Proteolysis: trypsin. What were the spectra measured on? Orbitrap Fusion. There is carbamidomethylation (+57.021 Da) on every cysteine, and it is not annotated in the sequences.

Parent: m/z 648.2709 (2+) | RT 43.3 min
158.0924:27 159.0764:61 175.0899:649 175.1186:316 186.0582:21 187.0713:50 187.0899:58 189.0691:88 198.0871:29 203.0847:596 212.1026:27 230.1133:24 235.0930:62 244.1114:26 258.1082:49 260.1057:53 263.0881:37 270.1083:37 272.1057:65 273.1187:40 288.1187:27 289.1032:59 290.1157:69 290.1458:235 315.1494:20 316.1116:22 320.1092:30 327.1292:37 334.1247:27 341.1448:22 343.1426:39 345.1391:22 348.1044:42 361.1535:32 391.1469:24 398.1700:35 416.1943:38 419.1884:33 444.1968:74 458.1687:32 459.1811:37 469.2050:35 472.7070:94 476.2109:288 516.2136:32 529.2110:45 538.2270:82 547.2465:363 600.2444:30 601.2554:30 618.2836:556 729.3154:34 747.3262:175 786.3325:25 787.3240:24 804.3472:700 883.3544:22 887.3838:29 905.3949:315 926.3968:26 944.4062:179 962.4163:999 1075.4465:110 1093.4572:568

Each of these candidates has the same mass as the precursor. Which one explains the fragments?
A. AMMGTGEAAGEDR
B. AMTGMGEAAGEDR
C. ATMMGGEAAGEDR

Choose A, AMMGTGEAAGEDR.

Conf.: 0.99
What each peak is:
- 158.09: y1-NH3
- 159.08: internal GT
- 175.09: a2
- 175.12: y1
- 187.07: internal GE
- 189.07: internal MG
- 203.08: b2
- 235.09: internal MM-CO
- 258.11: internal GEA
- 263.09: internal MM
- 270.11: internal TGE-H2O
- 272.11: internal MGT-H2O
- 273.12: y2-NH3
- 288.12: internal TGE
- 290.12: internal MGT
- 290.15: y2
- 316.11: b3-H2O
- 320.11: internal MMG
- 334.12: b3
- 345.14: internal GTGE
- 391.15: b4
- 419.19: y3
- 444.20: y9-H2O++
- 459.18: y4-NH3
- 472.71: y10-H2O++
- 476.21: y4
- 538.23: y11-H2O++
- 547.25: y5
- 601.26: y6-NH3
- 618.28: y6
- 729.32: y7-H2O
- 747.33: y7
- 786.33: y8-H2O
- 787.32: y8-NH3
- 804.35: y8
- 887.38: y9-H2O
- 905.39: y9
- 944.41: y10-H2O
- 962.42: y10
- 1075.45: y11-H2O
- 1093.46: y11